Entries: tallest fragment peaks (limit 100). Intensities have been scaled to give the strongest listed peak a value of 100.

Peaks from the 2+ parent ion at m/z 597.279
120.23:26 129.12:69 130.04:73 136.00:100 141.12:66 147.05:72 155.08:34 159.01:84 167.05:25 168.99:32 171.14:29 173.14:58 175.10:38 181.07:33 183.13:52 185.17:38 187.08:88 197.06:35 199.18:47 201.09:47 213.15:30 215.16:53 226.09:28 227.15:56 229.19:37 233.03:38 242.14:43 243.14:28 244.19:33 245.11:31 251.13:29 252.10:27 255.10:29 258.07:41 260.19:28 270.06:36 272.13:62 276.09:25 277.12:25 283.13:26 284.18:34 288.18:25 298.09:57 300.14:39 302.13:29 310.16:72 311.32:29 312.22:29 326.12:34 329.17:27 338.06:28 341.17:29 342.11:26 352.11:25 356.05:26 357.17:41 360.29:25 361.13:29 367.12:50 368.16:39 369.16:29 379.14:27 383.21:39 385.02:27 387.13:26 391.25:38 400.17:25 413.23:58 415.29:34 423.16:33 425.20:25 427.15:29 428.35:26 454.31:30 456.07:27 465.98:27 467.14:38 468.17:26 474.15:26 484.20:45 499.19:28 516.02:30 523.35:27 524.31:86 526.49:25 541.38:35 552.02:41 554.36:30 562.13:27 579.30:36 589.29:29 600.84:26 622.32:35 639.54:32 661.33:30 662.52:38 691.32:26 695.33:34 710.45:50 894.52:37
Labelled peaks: y1 +K at 147.05, y2 +Y at 310.16, y3 +L at 423.16, y4 +T at 524.31, y5 +W at 710.45, y6++ +A at 391.25, b2 +(-17.03)-QD at 227.15, b3 +A at 298.09, b4 +D at 413.23, b5 +A at 484.20, y1-H2O at 129.12, a2 at 199.18, a3 at 270.06, immonium Y at 136.00, immonium W at 159.01
Call: (-17.03)-QDADAWTLYK [99%]
Mods: cyclisation to pyroglutamate on the N-terminus
Chemical formula: C55H76N12O18
Calculated mass: 1192.5401 Da
Backbone bonds with an ion: 8 of 9
Species: Mus musculus

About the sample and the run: The sample analysed here came from Mus musculus. Sample conditions: material: endothelial cells. Acquired on Orbitrap Fusion Lumos. The fragment scans are low resolution (about ±0.5 m/z).